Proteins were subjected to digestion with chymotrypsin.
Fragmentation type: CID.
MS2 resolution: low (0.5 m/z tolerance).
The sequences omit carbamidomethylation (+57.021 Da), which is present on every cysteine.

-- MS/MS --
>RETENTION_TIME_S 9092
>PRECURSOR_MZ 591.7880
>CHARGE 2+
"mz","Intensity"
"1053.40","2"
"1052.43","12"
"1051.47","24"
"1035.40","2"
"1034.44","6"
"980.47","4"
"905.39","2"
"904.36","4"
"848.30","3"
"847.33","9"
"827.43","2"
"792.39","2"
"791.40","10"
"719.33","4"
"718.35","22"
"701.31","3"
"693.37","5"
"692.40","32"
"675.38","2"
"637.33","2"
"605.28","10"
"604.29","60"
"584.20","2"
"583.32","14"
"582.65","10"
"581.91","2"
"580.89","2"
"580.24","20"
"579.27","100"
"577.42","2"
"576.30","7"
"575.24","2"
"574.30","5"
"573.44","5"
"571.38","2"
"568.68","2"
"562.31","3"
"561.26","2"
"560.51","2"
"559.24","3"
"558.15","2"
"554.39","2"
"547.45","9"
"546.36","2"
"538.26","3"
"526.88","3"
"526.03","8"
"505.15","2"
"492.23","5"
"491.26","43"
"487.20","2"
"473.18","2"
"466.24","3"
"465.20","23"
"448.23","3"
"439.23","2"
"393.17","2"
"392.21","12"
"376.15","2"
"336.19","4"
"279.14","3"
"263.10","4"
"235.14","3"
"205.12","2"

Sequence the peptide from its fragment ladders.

The neutral mass of the precursor (m/z 591.7880, 2+) is 1181.561 Da.

In the y series, reading runs from the C-terminus and begins at water plus a proton (19.018):
y2 279.14: +260.12 = a gap, perhaps E + M, or F + L/I, or L/I + M(+15.99), or P + Y
y3 336.19: +57.05 = G
y4 465.20: +129.01 = E
y5 579.27: +114.07 = N
y6 692.40: +113.13 = L/I
y7 791.40: +99.00 = V
Between the last y ion and the whole peptide (MH+): 391.17 = an unassigned stretch

b series, N-terminal residue first, counted from a proton (1.007):
b2 263.10: +262.09 = a gap, perhaps D + F, or D + M(+15.99), or M + M, or V + Y
b3 392.21: +129.11 = E
b4 491.26: +99.05 = V
b5 604.29: +113.03 = L/I
b6 718.35: +114.06 = N
b7 847.33: +128.98 = E
b8 904.36: +57.03 = G
b9 1051.47: +147.11 = F
MH+ minus water minus the last b ion: 113.09 = L/I

Putting the steps together: {262.09}EVLNEGFL. This is not a full sequence. Mass does not tell L from I, so L stands for either.

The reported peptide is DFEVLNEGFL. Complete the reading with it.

DF accounts for the 262.09 gap (calc. 262.095).
Total: 1181.560 Da calculated, 1181.561 Da from the precursor.

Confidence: 99%
Annotation: y2 at 279.14 | y3 at 336.19 | y4 at 465.20 | y5 at 579.27 | y6 at 692.40 | y7 at 791.40 | b2 at 263.10 | b3 at 392.21 | b4 at 491.26 | b5 at 604.29 | b6 at 718.35 | b7 at 847.33 | b8 at 904.36 | b9 at 1051.47 | y4-NH3 at 448.23 | y5-H2O at 561.26 | y5-NH3 at 562.31 | y6-NH3 at 675.38 | b4-H2O at 473.18 | b6-NH3 at 701.31 | b9-NH3 at 1034.44 | a2 at 235.14 | a5 at 576.30 | precursor-H2O 2+ at 582.65 | b3 isotope at 393.17 | y4 isotope at 466.24 | b4 isotope at 492.23 | y5 isotope at 580.24 | b5 isotope at 605.28 | y6 isotope at 693.37 | b6 isotope at 719.33 | y7 isotope at 792.39 | b7 isotope at 848.30 | b8 isotope at 905.39 | b9-NH3 isotope at 1035.40 | b9 isotope at 1052.43